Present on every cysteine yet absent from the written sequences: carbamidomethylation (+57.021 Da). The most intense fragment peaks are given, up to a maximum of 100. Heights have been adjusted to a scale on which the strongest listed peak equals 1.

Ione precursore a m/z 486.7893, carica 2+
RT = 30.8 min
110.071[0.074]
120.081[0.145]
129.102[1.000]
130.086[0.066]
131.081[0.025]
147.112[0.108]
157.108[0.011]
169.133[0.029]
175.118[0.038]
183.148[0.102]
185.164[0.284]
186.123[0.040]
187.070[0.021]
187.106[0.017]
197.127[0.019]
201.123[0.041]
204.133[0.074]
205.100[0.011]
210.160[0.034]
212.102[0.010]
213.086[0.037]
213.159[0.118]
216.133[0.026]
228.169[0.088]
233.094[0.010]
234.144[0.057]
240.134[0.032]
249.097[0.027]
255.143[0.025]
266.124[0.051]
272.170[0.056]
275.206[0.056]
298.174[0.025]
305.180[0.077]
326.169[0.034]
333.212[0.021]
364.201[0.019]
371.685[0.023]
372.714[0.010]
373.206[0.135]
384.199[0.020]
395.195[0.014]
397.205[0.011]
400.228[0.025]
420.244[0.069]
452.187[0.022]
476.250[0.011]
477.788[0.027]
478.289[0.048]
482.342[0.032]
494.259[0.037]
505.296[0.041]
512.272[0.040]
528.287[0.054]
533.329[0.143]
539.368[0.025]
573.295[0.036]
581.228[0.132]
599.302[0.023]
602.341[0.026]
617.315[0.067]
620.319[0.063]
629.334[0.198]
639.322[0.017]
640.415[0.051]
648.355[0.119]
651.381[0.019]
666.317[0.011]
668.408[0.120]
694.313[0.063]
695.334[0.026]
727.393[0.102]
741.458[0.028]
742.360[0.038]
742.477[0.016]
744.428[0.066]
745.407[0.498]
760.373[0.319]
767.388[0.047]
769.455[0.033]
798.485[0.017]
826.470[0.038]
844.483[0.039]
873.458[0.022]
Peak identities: 147.112 y1 +K; 234.144 y2 +S; 333.212 y3 +V; 420.244 y4 +S; 533.329 y5 +L; 648.355 y6 +N(deam); 745.407 y7 +P; 373.206 y7 2+; 844.483 y8 +V; 228.169 b2 +KV; 826.470 b8; 129.102 y1-H2O; 130.086 y1-NH3; 216.133 y2-H2O; 727.393 y7-H2O; 364.201 y7-H2O 2+; 210.160 b2-H2O; 477.788 prec-H2O 2+; 326.169 internal PN(deam)L; 512.272 internal PN(deam)LSV; 599.302 internal PN(deam)LSVS
Best hit: KVPN(deam)LSVSK
Match probability: 99%
Calculated mass: 971.5651 Da
Precursor mass error: -1.1 ppm
Cleavages seen: 8 of 8
From protein: Histone H1t (H1-6, P22492)
Position in protein: 38-46
Protein's organism: Homo sapiens

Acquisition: Sampled organism(s): Homo sapiens. The proteins underwent trypsin digestion. Fragmented by HCD.